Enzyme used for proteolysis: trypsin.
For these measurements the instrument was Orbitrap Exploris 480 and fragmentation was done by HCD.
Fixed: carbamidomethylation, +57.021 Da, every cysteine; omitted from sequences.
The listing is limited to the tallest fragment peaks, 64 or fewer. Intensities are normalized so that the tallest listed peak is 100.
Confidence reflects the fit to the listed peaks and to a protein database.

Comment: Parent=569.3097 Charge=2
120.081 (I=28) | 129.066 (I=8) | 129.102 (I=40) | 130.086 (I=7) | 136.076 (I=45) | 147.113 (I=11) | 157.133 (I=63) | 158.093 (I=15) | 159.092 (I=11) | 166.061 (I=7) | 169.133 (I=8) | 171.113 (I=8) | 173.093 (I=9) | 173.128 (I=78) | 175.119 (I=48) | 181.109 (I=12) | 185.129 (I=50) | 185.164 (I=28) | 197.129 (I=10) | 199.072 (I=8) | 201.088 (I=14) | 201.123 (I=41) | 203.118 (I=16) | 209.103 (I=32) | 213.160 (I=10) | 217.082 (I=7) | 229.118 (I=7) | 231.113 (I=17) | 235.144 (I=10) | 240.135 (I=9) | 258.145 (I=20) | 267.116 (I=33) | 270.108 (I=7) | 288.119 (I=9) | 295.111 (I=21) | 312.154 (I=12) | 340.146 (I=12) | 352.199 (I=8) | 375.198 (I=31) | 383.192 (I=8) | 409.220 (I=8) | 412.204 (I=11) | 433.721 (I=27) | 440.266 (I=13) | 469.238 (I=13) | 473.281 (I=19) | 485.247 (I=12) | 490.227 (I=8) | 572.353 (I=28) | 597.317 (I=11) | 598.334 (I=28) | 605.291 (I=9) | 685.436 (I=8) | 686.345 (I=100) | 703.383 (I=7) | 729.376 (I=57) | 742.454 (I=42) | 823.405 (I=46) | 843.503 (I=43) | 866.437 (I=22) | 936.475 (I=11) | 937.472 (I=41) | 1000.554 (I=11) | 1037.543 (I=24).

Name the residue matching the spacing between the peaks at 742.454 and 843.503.
They sit 101.049 apart, and that matches threonine (T) (residue mass 101.048).

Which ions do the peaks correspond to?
{"y1": 175.119, "y5": 473.281, "y6": 572.353, "y7": 685.436, "y8": 742.454, "y9": 843.503, "b2": 295.111, "y1-NH3": 158.093, "b2-CH4SO": 231.113, "a2": 267.116, "imm. F": 120.081}

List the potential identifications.
M[Oxidation]FTGIVAAVGR
Estimated confidence: confident
Runners-up: n/a

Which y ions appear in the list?
y1, y5, y6, y7, y8 and y9.